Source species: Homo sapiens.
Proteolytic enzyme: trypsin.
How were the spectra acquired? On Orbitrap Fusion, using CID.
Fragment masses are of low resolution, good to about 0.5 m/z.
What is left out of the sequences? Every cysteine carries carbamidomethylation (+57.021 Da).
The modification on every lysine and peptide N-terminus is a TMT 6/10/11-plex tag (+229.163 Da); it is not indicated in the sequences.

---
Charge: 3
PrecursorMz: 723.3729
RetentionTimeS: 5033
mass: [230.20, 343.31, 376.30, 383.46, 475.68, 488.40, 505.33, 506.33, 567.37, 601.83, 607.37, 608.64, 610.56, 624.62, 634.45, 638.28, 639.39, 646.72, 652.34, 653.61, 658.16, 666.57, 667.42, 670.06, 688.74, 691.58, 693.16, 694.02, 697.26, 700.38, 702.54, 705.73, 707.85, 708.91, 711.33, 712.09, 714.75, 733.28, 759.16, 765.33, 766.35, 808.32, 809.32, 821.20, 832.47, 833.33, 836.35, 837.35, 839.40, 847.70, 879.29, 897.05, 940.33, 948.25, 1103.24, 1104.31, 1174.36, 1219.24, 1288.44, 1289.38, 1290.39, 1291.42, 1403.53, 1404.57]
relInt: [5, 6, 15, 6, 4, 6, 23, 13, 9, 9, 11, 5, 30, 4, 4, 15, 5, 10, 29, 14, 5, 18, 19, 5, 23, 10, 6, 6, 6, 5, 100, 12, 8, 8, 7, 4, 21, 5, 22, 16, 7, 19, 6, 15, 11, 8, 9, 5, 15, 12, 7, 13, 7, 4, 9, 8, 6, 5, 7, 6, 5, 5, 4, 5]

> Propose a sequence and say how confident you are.
#1 NNQFNQDELALM(ox)EK: secure, 99%

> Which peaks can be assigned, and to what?
376.30 (y1); 505.33 (y2); 652.34 (y3); 765.33 (y4); 383.46 (y4 2+); 836.35 (y5); 733.28 (b4); 610.56 (b8 2+); 1403.53 (b10); 702.54 (b10 2+); 759.16 (b11 2+); 832.47 (b12 2+); 897.05 (b13 2+); 766.35 (y4 13C); 837.35 (y5 13C)

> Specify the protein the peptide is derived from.
Tumor necrosis factor alpha-induced protein 8 (TNFAIP8, O95379), residues 88 to 101.

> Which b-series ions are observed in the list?
b4, b8, b10, b11, b12 and b13.